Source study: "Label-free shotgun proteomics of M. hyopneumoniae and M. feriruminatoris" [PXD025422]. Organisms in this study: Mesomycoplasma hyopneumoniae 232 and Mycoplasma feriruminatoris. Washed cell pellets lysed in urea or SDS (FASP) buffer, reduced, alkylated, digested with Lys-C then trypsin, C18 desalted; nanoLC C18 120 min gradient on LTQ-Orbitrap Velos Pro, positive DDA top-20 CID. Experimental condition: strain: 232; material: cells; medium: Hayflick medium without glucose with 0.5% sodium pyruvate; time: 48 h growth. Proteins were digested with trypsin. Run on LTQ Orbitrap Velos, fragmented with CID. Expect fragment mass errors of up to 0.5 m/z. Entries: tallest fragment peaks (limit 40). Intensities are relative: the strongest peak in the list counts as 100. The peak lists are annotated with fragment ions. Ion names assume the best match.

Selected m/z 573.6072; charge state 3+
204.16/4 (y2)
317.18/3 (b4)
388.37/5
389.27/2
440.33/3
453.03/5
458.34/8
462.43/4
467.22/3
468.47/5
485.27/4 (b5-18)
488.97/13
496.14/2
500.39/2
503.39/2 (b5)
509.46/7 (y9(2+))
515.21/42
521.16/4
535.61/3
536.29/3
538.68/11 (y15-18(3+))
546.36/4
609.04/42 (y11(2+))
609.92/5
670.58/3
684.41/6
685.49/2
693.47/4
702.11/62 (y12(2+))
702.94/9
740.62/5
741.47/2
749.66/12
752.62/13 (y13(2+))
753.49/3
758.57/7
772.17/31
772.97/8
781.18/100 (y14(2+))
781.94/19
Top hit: SAGTWAQIQGRDEDGK
Certainty: 99%
Modifications: none | Elemental formula: C71H111N23O27 | Monoisotopic mass: 1717.8020 Da | Share of listed intensity explained: 53% | From protein: Large ribosomal subunit protein uL2 (rplB, Q601L2) | Species: Mesomycoplasma hyopneumoniae | Neutral mass: 1717.800 Da